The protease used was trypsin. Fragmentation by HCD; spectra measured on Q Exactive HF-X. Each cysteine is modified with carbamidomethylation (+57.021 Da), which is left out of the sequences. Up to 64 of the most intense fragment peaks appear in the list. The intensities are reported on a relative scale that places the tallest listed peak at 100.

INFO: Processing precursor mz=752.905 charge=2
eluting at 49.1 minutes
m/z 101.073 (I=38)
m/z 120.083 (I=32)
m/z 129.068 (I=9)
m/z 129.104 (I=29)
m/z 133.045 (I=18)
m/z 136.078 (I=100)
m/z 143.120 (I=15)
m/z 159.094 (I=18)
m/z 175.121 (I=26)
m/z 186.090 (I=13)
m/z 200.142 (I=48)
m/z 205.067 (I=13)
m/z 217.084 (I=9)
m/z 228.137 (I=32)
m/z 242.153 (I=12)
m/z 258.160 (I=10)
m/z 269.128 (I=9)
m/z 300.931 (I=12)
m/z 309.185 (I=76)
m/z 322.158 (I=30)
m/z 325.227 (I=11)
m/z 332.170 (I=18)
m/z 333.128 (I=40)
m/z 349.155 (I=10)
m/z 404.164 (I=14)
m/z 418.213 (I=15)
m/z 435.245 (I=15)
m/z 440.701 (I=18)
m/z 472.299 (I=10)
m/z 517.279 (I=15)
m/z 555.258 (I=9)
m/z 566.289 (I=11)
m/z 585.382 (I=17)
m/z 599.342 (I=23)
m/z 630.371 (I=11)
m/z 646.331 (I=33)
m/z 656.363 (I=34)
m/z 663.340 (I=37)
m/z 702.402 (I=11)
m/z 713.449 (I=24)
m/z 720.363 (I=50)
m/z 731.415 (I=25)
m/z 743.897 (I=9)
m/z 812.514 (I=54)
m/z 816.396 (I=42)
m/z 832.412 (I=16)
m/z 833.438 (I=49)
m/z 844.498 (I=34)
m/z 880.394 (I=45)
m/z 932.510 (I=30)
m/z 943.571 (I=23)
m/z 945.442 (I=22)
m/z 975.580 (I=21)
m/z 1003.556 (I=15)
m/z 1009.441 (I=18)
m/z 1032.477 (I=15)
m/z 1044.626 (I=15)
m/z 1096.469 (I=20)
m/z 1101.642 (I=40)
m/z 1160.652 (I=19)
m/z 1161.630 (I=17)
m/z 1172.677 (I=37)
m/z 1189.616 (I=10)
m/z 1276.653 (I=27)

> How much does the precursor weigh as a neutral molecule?
The expression (m/z − 1.00728) × 2 evaluates to 1503.795 Da.

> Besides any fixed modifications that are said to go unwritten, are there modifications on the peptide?
Yes. To report: oxidation on M1.

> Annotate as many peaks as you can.
m/z 175.121: y1
m/z 418.213: y3
m/z 517.279: y4
m/z 630.371: y5
m/z 731.415: y6
m/z 844.498: y7
m/z 943.571: y8
m/z 1044.626: y9
m/z 1101.642: y10
m/z 1172.677: y11
m/z 205.067: b2
m/z 333.128: b3
m/z 404.164: b4
m/z 269.128: b3-64
m/z 743.897: prec-18^2
m/z 101.073: imm Q

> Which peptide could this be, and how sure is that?
M[Oxidation]GQAGTVLTLVNER - almost certain, 99%

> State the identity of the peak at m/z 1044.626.
The annotation at m/z 1044.626 is y9, which stands for the last 9 residues (TVLTLVNER), charge 1+.

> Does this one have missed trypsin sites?
The peptide contains none.

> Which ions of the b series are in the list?
b2, b3 and b4.

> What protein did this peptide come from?
DEAD/DEAH box helicase (RAK27_08325, A0AAW9K1C6, Carnobacterium maltaromaticum), residues 327 to 340.